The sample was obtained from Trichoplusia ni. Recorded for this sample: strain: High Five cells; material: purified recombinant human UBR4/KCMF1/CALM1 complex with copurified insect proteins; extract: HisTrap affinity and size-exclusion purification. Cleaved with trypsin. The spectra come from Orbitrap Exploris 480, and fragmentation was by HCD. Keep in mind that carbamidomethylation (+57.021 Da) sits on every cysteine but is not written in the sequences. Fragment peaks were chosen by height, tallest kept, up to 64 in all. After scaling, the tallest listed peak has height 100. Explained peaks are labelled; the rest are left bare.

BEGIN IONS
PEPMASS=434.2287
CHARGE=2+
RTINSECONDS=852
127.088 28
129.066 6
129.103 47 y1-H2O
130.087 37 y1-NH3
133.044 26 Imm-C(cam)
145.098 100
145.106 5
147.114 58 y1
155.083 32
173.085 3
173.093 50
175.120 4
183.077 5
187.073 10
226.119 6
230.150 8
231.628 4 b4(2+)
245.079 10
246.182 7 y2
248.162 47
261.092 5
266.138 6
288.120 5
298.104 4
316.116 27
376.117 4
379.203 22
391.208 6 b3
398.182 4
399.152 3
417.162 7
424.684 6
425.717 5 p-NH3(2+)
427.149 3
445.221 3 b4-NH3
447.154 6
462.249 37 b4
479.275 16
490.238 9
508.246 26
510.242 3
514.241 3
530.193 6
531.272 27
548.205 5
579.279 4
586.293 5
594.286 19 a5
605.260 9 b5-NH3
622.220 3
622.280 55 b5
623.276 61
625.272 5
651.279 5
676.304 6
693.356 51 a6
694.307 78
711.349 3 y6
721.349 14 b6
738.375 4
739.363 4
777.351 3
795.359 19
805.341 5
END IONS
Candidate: RAYACVK
Match probability: 95%
Molecular formula: C37H62N12O10S; Calculated mass: 866.4433 Da; Backbone bonds with an ion: 5 of 6; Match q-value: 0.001; Organism: Trichoplusia ni; Neutral mass: 866.443 Da; Order not fixed by the main ion series: A2-Y3